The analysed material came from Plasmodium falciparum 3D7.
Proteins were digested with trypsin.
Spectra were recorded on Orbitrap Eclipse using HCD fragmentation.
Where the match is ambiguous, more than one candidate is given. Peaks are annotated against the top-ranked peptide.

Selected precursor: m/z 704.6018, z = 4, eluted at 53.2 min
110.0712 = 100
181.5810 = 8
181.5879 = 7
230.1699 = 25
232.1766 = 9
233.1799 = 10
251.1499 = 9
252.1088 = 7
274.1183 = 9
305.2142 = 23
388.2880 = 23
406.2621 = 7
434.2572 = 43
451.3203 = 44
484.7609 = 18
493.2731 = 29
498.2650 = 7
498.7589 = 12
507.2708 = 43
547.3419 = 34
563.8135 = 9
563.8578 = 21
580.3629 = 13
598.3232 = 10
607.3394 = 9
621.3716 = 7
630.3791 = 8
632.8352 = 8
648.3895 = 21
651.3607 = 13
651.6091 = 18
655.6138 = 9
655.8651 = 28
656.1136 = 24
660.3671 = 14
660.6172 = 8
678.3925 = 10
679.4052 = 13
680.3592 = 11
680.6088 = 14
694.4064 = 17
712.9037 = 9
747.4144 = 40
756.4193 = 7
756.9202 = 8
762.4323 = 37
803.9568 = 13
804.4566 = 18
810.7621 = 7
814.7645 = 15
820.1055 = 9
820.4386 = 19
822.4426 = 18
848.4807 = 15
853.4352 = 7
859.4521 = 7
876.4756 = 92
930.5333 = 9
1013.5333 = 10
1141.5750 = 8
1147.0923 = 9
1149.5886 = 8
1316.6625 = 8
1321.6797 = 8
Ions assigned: 110.0712 imm(H), 876.4756 b5, 451.3203 y1, 507.2708 b6^2, 434.2572 b1, 762.4323 b4, 547.3419 b2, 305.2142 intact tag, 563.8578 y4^2, 648.3895 b3, 694.4064 y3, 848.4807 a5, 580.3629 y2, 498.7589 b6-NH3^2, 598.3232 b8-H3PO4^2, 1013.5333 b6, 678.3925 y6^2, 712.9037 y7-H3PO4^2, 563.8135 b7^2, 251.1499 internal-HL, 630.3791 b3-H2O, 252.1088 internal-NH, 859.4521 b5-NH3, 621.3716 y5^2, 498.2650 b6-H2O^2, 406.2621 a1
Candidate: [+304.2071]-EITNNHLS[+79.9663]S[+79.9663]NDK[+304.2071]NEK[+304.2071]
Certainty: secure
PTMs: a TMTpro tag on the N-terminus, phosphorylation on S8, phosphorylation on S9, a TMTpro tag on K12 and a TMTpro tag on K15
Formula: C94[13C]21H192N26[15N]6O44P2
Theoretical neutral mass: 2814.3772 Da
Precursor mass error: +0.3 ppm
Intensity explained: 54%
Bond coverage: 13 of 14
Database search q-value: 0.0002
Source protein: Regulator of chromosome condensation-PP1-interacting protein (PF3D7_0919900, Q8I2V4)
Location: 3285-3299
Protein's organism: Plasmodium falciparum